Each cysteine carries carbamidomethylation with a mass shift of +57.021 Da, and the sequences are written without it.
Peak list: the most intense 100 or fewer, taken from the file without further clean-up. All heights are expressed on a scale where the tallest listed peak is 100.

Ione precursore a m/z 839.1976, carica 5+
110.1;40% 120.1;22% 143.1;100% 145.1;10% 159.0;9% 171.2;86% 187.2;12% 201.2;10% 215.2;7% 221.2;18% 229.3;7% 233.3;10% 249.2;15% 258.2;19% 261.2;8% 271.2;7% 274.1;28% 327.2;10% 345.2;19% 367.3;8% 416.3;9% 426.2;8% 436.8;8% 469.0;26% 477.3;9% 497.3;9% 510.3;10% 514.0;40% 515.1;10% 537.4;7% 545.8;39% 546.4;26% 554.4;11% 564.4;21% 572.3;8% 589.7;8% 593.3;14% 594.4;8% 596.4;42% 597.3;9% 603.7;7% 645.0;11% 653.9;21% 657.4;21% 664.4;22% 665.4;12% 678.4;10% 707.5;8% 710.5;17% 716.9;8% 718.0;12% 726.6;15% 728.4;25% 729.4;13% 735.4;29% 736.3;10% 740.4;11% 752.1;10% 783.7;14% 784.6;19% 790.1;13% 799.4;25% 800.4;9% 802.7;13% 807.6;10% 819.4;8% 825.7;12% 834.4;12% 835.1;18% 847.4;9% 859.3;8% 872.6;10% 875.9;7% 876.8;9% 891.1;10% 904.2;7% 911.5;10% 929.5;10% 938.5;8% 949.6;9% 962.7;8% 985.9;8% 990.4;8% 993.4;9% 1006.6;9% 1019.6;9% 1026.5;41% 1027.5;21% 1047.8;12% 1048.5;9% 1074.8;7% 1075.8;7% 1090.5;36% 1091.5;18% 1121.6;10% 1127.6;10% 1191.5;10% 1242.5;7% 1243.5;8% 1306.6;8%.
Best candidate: VASGEAGGITQHIGAYHVETDNGM(ox)ITFLDTPGHAAFTSM(ox)R
Confidence: firm, 99%
Next best: -
Modifications: oxidation on M24 and oxidation on M39; Elemental formula: C180H275N51O61S2; Calculated mass: 4190.9426 Da; Error: +2.2 ppm; Bond coverage: 16 of 39; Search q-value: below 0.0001; Observed mass: 4190.952 Da; Order not shown by the fragments: V1-A2, G4-G7, G8-Q11, H12-H17, V18-D21, N22-M24, T26-L28, P31-G32, T37-R40
Interpreted peaks: 110.1 is immonium H, 120.1 is immonium F, 143.1 is a2, 171.2 is b2, 258.2 is b3, 416.3 is a5, 426.2 is b5-H2O, 469.0 is y8++, 497.3 is b6-H2O or y9++, 510.3 is y4, 545.8 is y10++, 572.3 is b7, 596.4 is y11++, 653.9 is y12++, 657.4 is y5, 728.4 is y6, 729.4 is y6 iso1, 799.4 is y7, 800.4 is y7 iso1, 825.7 is b17++, 834.4 is y15++, 891.1 is y16++, 1047.8 is b21++, 1074.8 is y29+++, 1090.5 is y10, 1091.5 is y10 iso1, 1191.5 is y11, 1306.6 is y12

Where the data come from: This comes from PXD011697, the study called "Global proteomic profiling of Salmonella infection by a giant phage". organism=Salmonella phage SPN3US. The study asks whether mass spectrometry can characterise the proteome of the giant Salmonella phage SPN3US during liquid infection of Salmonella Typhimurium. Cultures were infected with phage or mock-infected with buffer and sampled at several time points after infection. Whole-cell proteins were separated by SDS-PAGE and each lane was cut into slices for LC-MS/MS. Cells pelleted, boiled in SDS buffer, separated on 12% SDS-PAGE, each lane cut into six slices, reduced (TCEP), alkylated (iodoacetamide), trypsin digested in gel; HPLC-ESI-MS/MS on Orbitrap Fusion Lumos. Sample conditions: material: cells; medium: M9CA medium with glucose. Protease used: trypsin. The measurements were made on Orbitrap Fusion Lumos. The fragment scans are low resolution (about ±0.5 m/z).